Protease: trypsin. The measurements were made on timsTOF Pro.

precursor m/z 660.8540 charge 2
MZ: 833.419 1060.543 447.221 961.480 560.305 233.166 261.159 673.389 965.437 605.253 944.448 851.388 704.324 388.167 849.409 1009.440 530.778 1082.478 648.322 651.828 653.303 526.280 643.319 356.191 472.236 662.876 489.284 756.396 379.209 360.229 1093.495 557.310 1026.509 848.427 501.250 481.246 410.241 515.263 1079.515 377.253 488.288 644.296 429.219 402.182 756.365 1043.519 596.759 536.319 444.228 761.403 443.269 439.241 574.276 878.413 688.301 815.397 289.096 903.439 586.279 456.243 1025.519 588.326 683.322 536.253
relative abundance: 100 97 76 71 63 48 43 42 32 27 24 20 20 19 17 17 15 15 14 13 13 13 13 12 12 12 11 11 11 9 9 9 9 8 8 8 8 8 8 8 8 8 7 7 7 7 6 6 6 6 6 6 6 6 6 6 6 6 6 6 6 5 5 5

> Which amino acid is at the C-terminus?
The residue is lysine (K).

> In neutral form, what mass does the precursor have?
1319.693 Da = 2 × (m/z − 1.00728).

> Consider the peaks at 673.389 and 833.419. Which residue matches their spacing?
The step is 160.030; cysteine (C) with carbamidomethylation has residue mass 160.031 and matches it.

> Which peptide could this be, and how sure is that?
#1 FIVQC(+57.02)IIGENK, probability 99%

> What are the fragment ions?
447.221,y4
560.305,y5
673.389,y6
833.419,y7
961.480,y8
481.246,y8^2+
530.778,y9^2+
261.159,b2
360.229,b3
488.288,b4
648.322,b5
761.403,b6
1060.543,b9
944.448,y8-NH3
472.236,y8-H2O^2+
1043.519,b9-NH3
233.166,a2
289.096,internal QC(+57.02)
388.167,internal VQC(+57.02)
402.182,internal QC(+57.02)I
444.228,internal C(+57.02)IIG
501.250,internal IVQC(+57.02)
515.263,internal QC(+57.02)II

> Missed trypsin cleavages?
Zero.

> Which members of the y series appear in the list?
y4, y5, y6, y7, y8 and y9.

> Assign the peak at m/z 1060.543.
That's b9 at m/z 1060.543, in other words the first 9 residues (FIVQCIIGE), charge 1+.

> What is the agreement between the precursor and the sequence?
Expected m/z 660.8527; deviation +2.0 ppm.